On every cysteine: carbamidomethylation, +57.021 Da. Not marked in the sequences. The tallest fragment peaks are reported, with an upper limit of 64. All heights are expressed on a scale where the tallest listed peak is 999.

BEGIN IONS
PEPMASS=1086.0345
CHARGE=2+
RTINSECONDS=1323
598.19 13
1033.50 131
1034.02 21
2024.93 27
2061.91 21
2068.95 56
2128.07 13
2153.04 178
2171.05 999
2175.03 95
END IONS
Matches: {"EPTQSKPDLHLFQCDEVK": "60%", "something else": "40%"}
Observed mass: 2170.054 Da
Peaks accounted for:
2024.93 b(17)
2171.05 precursor

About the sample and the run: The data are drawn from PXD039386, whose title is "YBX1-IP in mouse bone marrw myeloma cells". The sample analysed here came from Mus musculus. Recorded for this sample: material: bone marrow myeloma cells; treatment: immunoprecipitation with anti-YBX1 antibody; extract: YBX1 immunoprecipitate, in-gel trypsin digest. Proteolysis was carried out with trypsin. Instrument: Q Exactive HF; fragmentation: CID.